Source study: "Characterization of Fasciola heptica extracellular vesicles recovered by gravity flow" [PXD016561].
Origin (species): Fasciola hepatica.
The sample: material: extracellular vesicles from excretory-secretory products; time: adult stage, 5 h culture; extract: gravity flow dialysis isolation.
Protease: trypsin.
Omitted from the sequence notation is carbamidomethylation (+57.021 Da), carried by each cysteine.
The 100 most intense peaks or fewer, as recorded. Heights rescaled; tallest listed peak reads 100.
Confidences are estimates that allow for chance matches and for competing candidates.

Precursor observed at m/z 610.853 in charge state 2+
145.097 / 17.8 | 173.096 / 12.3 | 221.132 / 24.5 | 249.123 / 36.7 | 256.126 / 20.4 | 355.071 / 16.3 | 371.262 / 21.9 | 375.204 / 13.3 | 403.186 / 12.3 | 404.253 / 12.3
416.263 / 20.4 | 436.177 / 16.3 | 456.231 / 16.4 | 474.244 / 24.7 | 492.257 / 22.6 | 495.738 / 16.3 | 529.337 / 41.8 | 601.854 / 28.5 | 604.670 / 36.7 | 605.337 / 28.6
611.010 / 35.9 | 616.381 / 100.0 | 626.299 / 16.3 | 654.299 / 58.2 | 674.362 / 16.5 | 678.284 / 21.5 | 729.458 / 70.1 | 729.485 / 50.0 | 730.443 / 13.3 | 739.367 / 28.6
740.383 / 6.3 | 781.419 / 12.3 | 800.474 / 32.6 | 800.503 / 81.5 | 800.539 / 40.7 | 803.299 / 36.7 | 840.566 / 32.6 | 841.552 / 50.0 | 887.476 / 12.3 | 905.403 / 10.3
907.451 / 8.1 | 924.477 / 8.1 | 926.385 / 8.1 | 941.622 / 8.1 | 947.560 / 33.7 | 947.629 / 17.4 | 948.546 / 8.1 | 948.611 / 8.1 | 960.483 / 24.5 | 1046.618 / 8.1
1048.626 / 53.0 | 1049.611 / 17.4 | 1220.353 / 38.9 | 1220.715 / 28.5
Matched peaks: 416.263 -> y3 +LQR, 529.337 -> y4 +L, 616.381 -> y5 +S, 729.458 -> y6 +I, 800.503 -> y7 +A, 947.560 -> y8 +F, 1048.626 -> y9 +T, 173.096 -> b2 +TA, 492.257 -> b5 +TFA, 605.337 -> b6 +I, 256.126 -> b3-H2O, 474.244 -> b5-H2O, 674.362 -> b7-H2O, 145.097 -> a2, 601.854 -> prec-H2O²⁺
First choice: TATFAISLLQR
How sure: confident
Other candidates: nothing close
Formula: C55H93N15O16 | Backbone bonds with an ion: 7 of 10 | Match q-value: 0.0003 | Protein's organism: Fasciola hepatica